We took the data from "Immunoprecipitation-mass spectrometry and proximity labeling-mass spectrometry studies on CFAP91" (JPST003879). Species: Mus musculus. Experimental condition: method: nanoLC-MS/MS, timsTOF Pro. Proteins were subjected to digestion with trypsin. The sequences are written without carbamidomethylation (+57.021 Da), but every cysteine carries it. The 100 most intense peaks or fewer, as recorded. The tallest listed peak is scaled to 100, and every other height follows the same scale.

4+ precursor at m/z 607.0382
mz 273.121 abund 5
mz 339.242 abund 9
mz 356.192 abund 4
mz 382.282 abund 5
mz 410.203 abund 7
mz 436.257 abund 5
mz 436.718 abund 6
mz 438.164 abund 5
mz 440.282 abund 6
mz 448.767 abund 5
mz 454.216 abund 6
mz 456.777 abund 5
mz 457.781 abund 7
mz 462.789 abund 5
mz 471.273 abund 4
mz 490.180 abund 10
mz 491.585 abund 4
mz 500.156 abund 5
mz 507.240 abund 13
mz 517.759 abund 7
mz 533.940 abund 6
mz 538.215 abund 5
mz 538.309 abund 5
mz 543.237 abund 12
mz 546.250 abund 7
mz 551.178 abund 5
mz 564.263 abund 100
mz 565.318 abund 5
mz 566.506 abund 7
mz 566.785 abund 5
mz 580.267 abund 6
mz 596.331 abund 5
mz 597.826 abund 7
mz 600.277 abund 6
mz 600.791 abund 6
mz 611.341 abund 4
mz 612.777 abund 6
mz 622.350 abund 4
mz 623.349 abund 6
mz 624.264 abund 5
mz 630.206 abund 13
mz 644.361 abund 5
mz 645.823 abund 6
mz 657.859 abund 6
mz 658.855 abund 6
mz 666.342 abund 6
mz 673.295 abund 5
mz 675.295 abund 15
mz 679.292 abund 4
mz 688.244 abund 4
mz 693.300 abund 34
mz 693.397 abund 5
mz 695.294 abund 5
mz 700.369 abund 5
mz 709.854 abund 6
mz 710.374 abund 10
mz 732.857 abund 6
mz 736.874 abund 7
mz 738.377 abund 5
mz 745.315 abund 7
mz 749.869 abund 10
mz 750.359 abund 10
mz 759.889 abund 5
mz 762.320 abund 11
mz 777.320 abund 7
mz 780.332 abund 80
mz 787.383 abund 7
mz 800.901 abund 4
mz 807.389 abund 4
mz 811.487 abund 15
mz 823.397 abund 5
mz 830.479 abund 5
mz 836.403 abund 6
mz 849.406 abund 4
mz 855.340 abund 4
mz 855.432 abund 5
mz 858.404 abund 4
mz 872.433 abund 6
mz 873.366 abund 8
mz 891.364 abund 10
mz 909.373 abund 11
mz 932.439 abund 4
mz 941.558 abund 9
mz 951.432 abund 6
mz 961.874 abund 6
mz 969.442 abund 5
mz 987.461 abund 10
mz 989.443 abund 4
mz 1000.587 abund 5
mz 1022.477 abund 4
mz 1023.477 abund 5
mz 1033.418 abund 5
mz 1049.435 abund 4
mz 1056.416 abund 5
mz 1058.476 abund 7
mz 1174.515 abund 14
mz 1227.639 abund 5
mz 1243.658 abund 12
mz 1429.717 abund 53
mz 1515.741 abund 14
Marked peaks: y5+ 507.240 | y6+ 564.263 | y7+ 693.300 | y8+ 780.332 | y9+ 909.373 | b7+ 811.487 | b11+ 1243.658 | b12++ 657.859 | b13+ 1429.717 | b15++ 823.397 | y6-H2O+ 546.250 | y7-H2O+ 675.295 | y8-H2O+ 762.320 | y9-H2O+ 891.364 | b14-H2O++ 749.869 | b14-NH3++ 750.359 | b16-NH3++ 858.404 | b18-NH3++ 951.432
Best hit: KKPIKDTESTDADSESEGDSTGK
Chance of being right: 90%
Modifications: none; Elemental formula: C97H161N27O45; Cleavages seen: 9 of 22; Protein's organism: Mus musculus; Order not fixed by the main ion series: K1-T7, E8-D11, D19-K23